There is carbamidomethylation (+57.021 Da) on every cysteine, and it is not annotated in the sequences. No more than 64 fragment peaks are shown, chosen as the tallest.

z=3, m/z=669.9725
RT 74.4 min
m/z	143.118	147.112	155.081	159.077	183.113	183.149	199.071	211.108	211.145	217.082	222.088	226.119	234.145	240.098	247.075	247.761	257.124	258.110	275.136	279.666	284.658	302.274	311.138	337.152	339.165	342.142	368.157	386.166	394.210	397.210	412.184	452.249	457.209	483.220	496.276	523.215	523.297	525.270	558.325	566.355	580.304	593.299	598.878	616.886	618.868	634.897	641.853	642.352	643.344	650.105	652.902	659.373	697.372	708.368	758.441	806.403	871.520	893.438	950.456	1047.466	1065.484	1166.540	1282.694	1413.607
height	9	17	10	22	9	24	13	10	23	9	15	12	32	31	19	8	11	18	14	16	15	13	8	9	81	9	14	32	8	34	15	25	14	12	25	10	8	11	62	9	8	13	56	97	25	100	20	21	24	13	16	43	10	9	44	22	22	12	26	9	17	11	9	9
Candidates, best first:
#1 [Acetyl]-NTQPIMDTDGSYFVYSK (very likely, 90%)
Molecular formula: C89H130N20O31S; Monoisotopic mass: 2006.8932 Da; Error: +1.2 ppm; Intensity explained: 26%
Ion assignments:
m/z 147.112: y1
m/z 234.145: y2
m/z 240.098: b2-18
m/z 258.110: b2
m/z 368.157: b3-18
m/z 386.166: b3
m/z 397.210: y3
m/z 457.209: internal PIMD
m/z 483.220: b4
m/z 496.276: y4
m/z 643.344: y5
m/z 806.403: y6
m/z 893.438: y7
m/z 950.456: y8
m/z 1047.466: y9-18
m/z 1065.484: y9
m/z 1166.540: y10

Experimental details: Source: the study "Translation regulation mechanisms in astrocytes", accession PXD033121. The sample was prepared from Mus musculus. enzyme=trypsin. Peptides were fragmented with HCD and the spectra were recorded on Q Exactive HF.